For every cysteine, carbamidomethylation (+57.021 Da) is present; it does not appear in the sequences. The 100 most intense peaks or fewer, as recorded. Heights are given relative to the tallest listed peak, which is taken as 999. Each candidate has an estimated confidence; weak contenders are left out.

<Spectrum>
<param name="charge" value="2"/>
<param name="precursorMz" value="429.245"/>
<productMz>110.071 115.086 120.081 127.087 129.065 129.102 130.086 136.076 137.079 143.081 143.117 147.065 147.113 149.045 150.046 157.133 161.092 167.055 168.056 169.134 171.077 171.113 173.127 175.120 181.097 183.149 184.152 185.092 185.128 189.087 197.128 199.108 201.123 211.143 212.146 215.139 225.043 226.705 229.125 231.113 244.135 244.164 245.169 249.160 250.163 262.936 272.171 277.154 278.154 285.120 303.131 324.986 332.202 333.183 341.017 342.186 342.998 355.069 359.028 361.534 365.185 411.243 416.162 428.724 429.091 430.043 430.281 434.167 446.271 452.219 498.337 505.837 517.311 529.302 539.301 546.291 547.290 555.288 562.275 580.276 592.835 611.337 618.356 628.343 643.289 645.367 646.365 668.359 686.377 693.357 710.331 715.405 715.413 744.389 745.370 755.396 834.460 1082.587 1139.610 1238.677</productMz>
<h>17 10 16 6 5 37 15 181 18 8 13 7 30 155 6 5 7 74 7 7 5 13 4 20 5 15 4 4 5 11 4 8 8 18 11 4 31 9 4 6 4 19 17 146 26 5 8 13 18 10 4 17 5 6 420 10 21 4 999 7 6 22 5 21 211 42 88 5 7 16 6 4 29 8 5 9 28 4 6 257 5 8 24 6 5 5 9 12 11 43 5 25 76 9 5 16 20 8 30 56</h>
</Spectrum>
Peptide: AAPTALASR (favoured)
Neutral mass: 856.475 Da
Annotation: a2 = 115.086; b2 = 143.081; y1 = 175.120; y3 = 333.183; y4 = 446.271; y5 = 517.311; y6 = 618.356; y7 = 715.413

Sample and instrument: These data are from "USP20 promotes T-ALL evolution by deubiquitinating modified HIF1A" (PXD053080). The sample comes from Homo sapiens. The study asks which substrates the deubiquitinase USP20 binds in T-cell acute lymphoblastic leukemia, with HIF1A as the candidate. Experimental condition: material: cell lysate immunoprecipitate; genotype: USP20-Flag overexpression; treatment: control IgG pull-down. The proteins underwent trypsin digestion. Mass spectrometer used: Orbitrap Exploris 480. Fragment m/z values are singly charged equivalents where a charge could be assigned, and as recorded otherwise.